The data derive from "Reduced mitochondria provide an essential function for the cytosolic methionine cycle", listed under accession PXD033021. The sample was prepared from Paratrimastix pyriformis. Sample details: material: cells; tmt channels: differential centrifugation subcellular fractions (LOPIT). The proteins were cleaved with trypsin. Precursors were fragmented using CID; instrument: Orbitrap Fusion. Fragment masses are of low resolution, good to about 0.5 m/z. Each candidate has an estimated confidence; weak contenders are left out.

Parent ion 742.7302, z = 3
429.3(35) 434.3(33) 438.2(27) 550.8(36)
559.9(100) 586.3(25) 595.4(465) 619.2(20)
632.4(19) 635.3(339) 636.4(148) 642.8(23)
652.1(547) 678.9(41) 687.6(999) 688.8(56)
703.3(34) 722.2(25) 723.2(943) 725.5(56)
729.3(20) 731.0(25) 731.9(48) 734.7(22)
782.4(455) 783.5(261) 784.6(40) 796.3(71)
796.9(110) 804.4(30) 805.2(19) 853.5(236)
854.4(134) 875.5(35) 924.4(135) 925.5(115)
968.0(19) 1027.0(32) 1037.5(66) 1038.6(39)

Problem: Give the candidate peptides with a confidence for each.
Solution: [+229.1629]-GFPTATAQDALAAFPTYVR
Posterior probability: 99%

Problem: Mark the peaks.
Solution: 635.3 -> y5+, 782.4 -> y6+, 853.5 -> y7+, 924.4 -> y8+, 1037.5 -> y9+, 434.3 -> b2+, 703.3 -> b5+, 804.4 -> b6+, 875.5 -> b7+, 559.9 -> b9++, 595.4 -> b10++, 652.1 -> b11++, 687.6 -> b12++, 723.2 -> b13++, 796.9 -> b14++, 550.8 -> b9-H2O++, 586.3 -> b10-H2O++, 642.8 -> b11-H2O++, 636.4 -> y5+ M+1, 783.5 -> y6+ M+1, 805.2 -> b6+ M+1, 854.4 -> y7+ M+1, 1038.6 -> y9+ M+1

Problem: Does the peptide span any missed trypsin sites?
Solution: Missed sites: 0.

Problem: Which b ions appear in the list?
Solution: b2, b5, b6, b7, b9, b10, b11, b12, b13 and b14.

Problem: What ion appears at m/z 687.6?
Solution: m/z 687.6 is identified as b12++, representing the first 12 residues (GFPTATAQDALA), charge 2+.